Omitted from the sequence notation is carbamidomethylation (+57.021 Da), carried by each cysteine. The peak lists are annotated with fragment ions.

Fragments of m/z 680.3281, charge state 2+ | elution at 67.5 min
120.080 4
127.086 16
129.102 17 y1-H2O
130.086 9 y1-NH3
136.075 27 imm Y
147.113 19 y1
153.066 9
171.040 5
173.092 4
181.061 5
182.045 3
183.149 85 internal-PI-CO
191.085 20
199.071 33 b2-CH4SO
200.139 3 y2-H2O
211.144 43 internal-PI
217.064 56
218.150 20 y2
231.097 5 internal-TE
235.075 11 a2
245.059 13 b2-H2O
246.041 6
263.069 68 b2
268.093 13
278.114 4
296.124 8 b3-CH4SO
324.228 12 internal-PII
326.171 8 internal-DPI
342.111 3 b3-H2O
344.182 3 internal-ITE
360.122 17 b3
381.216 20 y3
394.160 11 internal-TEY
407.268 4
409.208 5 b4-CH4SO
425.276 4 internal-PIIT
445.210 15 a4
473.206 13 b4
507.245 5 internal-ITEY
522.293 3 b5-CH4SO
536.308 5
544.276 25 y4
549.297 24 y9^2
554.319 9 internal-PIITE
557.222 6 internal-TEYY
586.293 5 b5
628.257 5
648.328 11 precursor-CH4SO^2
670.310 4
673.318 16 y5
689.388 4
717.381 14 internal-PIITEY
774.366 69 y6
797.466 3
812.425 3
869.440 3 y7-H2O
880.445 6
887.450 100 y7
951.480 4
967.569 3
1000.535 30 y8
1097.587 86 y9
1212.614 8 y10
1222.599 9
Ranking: {"M[Oxidation]DPIITEYYAK": "99%"}
Elemental formula: C62H94N12O20S; Calculated monoisotopic mass: 1358.6428 Da; Protein match: Apolipoprotein A-I (LOC127362115, A0A8P4GDQ8); Protein positions: 139-149; Neutral mass: 1358.642 Da; Order not fixed by the main ion series: none

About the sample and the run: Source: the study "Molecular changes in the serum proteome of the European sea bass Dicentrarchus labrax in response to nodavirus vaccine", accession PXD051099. Sample source (organism): Dicentrarchus labrax. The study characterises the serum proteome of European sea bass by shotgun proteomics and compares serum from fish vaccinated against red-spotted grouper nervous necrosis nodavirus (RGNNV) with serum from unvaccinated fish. Serum proteins run briefly into SDS-PAGE, excised as a single band, trypsin digested; peptides separated by reverse-phase nanoLC (Vanquish Neo) and analysed label-free on an Orbitrap Exploris 480. Enzyme used for proteolysis: trypsin. Run on Orbitrap Exploris 480.